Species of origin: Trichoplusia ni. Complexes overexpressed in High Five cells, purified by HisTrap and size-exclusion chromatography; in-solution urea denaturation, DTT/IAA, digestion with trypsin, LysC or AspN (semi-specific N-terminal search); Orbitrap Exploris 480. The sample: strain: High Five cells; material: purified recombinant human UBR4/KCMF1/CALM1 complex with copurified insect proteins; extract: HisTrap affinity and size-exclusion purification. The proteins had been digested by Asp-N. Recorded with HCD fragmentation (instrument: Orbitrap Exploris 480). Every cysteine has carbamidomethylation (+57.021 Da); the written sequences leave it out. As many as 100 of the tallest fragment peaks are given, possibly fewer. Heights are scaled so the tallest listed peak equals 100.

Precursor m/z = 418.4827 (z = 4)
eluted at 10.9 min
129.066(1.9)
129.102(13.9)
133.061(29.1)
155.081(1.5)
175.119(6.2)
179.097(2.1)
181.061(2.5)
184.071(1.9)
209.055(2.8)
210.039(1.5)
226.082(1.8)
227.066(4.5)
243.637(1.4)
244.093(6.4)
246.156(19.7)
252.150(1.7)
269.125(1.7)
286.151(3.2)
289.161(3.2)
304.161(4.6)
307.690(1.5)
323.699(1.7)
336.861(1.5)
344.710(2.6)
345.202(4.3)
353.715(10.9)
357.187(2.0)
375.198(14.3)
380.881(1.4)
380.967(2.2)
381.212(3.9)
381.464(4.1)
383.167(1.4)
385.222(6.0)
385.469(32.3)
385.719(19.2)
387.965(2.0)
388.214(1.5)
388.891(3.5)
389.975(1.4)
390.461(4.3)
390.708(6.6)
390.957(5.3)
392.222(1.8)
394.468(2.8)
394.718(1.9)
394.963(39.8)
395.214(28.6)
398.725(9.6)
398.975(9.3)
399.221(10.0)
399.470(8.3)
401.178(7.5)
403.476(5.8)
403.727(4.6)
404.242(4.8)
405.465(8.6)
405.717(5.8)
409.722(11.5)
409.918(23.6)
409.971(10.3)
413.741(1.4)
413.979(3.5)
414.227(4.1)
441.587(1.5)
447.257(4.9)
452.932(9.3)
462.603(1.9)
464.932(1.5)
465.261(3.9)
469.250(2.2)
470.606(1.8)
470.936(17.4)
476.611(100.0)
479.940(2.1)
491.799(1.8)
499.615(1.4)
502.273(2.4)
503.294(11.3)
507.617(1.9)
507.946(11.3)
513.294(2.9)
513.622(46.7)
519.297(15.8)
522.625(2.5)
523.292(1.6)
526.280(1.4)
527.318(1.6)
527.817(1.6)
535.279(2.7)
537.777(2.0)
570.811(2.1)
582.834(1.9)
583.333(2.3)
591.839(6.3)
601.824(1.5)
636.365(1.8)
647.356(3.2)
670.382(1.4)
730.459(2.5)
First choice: DQAEARRNKVKEAR
Probability: 99%
Modified residues: none
Calculated monoisotopic mass: 1669.8972 Da
Mass error: +2.7 ppm
Matched intensity: 32%
Backbone bonds with an ion: 10 of 13
Source protein: Ribosomal protein L19 (LOC113496638, A0A7E5VTX2)
Cleavage: one end was not made by the enzyme
Stretches of unproven order: A5-N8
Peak annotations: y1 = 175.119, y3-H2O++ = 179.097, b2-H2O = 226.082, b2-NH3 = 227.066, y4-NH3++ = 243.637, b2 = 244.093, y2 = 246.156, y4++ = 252.150, b9+++ = 357.187, y3 = 375.198, y10+++ = 409.918, p-H2O++++ = 413.979, p-NH3++++ = 414.227, y11+++ = 452.932, y12+++ = 476.611, y8-H2O++ = 491.799, y4 = 503.294, y13+++ = 519.297, b9++ = 535.279, y11-NH3++ = 670.382, y6 = 730.459